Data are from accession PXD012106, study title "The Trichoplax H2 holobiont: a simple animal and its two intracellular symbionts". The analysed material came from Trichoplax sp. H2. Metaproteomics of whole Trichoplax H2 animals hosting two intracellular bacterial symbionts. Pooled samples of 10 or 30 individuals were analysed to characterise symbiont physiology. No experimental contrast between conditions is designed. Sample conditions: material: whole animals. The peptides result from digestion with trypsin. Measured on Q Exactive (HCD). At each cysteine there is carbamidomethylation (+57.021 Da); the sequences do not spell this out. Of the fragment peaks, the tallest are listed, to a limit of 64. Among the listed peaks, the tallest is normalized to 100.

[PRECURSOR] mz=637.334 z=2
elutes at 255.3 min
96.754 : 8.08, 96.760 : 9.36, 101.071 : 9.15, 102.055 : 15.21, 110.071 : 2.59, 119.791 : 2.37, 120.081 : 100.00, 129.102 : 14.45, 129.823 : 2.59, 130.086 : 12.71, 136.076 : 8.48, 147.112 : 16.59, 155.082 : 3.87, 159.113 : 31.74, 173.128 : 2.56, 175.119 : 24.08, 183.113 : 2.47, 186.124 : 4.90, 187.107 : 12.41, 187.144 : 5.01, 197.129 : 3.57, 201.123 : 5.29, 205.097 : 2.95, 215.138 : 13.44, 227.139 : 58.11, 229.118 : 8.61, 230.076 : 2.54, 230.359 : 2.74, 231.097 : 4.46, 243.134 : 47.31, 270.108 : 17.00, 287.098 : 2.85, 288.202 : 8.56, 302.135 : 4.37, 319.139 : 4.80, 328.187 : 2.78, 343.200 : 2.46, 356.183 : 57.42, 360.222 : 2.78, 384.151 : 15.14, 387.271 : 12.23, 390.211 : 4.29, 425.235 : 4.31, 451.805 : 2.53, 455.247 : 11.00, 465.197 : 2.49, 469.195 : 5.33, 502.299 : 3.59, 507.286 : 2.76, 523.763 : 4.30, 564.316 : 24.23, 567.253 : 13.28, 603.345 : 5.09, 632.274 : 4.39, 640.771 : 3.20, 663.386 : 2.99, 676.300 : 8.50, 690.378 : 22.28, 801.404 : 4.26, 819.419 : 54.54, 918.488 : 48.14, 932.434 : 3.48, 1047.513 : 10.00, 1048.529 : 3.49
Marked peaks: 175.119 (y1 +R), 288.202 (y2 +I), 387.271 (y3 +V), 502.299 (y4 +D), 603.345 (y5 +T), 690.378 (y6 +S), 819.419 (y7 +E), 918.488 (y8 +V), 227.139 (b2 +(ac)-AL), 356.183 (b3 +E), 455.247 (b4 +V), 801.404 (y7-H2O), 328.187 (a3), 102.055 (imm. E)
ID: (ac)-ALEVESTDVIR - 99%
Theoretical neutral mass: 1272.6561 Da | Matched intensity: 40% | Bonds covered: 9 of 10 | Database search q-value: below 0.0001 | Protein: WD40 repeat-containing protein SMU1 (TRIADDRAFT_52324, B3RHZ1) | Location: 2-12 | Observed mass: 1272.653 Da